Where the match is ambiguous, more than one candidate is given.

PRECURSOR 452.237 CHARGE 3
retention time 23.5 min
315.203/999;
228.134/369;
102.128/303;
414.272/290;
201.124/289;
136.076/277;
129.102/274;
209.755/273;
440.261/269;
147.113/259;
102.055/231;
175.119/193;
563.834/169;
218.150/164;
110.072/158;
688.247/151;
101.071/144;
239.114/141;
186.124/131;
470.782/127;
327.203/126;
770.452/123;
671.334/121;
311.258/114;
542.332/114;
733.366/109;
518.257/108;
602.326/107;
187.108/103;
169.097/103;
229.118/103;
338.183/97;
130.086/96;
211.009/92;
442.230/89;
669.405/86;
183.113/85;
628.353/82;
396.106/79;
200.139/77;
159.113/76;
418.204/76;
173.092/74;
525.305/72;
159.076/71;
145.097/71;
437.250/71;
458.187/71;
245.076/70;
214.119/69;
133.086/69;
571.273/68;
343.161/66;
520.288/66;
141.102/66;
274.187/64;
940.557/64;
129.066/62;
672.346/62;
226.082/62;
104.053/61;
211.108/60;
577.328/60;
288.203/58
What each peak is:
147.113: y1 +K
218.150: y2 +A
315.203: y3 +P
414.272: y4 +V
542.332: y5 +Q
228.134: b2 +IN
327.203: b3 +V
442.230: b4 +D
571.273: b5 +E
129.102: y1-H2O
130.086: y1-NH3
201.124: y2-NH3
525.305: y5-NH3
211.108: b2-NH3
200.139: a2
458.187: internal NVDE
101.071: immonium Q
102.055: immonium E
Best match: INVDENQQVPAK
ID confidence: 0.99
Runners-up: n/a
Formula: C57H95N17O21; Theoretical neutral mass: 1353.6888 Da; Share of listed intensity explained: 43%; Bond coverage: 9 of 11; Protein's organism: Cupriavidus necator; Observed mass: 1353.689 Da; Residues whose order the peaks leave open: I1-N2, N6-Q7
Another precursor seems to contribute: VESVGLTTKPPAR [z=3] - y1 175.119, b2 229.118, y4 440.261, y6 669.405, y7 770.452, y9 940.557

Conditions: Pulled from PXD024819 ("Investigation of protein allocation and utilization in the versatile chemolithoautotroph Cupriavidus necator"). The sample under study is from Cupriavidus necator H16. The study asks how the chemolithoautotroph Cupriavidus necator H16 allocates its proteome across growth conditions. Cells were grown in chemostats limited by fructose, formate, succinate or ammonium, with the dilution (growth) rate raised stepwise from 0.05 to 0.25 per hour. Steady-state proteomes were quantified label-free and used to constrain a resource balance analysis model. Recorded for this sample: strain: H16 (DSM 428); genome: GCA_000009285.2; material: whole cells; setting: chemostat steady state; medium: minimal medium, ammonium limitation (fructose carbon source); dilution rate: 0.20 per hour. The protease here was trypsin. Mass spectrometer Q Exactive HF, fragmentation HCD.